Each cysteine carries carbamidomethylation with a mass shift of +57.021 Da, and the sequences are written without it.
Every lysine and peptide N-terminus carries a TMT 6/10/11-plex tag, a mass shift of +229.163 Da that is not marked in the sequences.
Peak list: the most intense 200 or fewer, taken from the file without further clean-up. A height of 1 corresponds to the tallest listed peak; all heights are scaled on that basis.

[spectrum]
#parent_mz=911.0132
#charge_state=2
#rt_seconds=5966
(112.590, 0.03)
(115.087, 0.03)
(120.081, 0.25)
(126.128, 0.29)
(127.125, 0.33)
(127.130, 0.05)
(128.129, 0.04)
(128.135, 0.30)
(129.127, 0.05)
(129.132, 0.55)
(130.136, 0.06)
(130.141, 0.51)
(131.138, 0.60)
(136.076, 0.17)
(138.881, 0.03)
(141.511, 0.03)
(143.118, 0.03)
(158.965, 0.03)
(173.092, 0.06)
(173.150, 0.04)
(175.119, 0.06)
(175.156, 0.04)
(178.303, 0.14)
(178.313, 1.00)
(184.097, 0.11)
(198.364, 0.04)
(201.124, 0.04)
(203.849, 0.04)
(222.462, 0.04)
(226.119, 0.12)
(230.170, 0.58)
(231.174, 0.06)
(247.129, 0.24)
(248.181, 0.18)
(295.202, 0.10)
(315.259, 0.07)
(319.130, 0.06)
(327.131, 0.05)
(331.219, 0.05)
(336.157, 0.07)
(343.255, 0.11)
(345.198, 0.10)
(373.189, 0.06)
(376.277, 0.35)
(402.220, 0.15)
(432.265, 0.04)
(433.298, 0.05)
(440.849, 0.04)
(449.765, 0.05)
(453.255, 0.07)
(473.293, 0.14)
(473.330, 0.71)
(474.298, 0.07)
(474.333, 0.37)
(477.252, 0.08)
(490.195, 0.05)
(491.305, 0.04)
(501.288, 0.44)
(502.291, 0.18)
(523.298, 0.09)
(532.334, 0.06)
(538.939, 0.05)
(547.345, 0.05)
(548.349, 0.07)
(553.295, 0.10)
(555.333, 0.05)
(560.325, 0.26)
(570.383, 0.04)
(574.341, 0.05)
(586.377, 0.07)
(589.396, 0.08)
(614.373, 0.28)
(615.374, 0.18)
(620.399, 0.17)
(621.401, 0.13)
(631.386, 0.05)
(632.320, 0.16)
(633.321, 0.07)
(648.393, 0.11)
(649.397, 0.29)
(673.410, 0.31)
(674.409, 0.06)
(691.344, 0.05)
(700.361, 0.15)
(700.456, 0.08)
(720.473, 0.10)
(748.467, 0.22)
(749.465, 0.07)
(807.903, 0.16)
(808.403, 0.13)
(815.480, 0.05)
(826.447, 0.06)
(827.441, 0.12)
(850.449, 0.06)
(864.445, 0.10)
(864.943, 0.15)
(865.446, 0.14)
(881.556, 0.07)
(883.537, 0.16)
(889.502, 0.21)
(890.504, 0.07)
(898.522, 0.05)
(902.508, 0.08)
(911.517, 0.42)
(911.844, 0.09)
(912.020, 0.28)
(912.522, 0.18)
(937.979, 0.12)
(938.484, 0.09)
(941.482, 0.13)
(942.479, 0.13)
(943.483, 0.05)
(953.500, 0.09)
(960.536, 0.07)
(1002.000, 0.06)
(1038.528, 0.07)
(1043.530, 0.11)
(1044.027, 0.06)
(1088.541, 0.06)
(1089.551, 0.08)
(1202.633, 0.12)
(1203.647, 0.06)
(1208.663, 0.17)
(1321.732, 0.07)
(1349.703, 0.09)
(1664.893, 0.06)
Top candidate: DGVLPDDFLFPK
Chance of being right: 99%
Mods: only the fixed ones
Theoretical neutral mass: 1820.0126 Da
Error: -0.4 ppm
Share of listed intensity explained: 43%
Bond coverage: 10 of 11
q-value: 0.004
Observed mass: 1820.012 Da
Explained peaks: y1 at 376.28 | y2 at 473.33 | y3 at 620.40 | b1 at 345.20 | b2 at 402.22 | b3 at 501.29 | b4 at 614.37 | b6 at 826.45 | b7 at 941.48 | b8 at 1088.54 | a3 at 473.29 | a4 at 586.38 | precursor-NH3 2+ at 902.51 | immonium F at 120.08 | cleaved tag at 230.17 | tag reporter at 126.13 | tag reporter at 127.13 | tag reporter at 127.13 | tag reporter at 128.13 | tag reporter at 128.14 | tag reporter at 129.13 | tag reporter at 129.13 | tag reporter at 130.14 | tag reporter at 130.14 | tag reporter at 131.14 | cleaved tag iso1 at 231.17 | a3 iso1 at 474.30 | y2 iso1 at 474.33 | b3 iso1 at 502.29 | b4 iso1 at 615.37 | y3 iso1 at 621.40 | b7 iso1 at 942.48 | b7 iso2 at 943.48

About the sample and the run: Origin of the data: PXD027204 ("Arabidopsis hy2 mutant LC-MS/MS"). Sampled organism(s): Arabidopsis thaliana. The study asks how the phytochromobilin synthase gene HY2 takes part in the salt stress response of Arabidopsis. Seedlings of wild type (Col-4) and the hy2 mutant were treated with 200 mM NaCl or water (mock) for 5 h. Proteins were compared by TMT6-labelled quantitative proteomics with peptide pre-fractionation. Protease used: trypsin. Acquisition details: instrument Orbitrap Fusion Lumos, fragmentation HCD.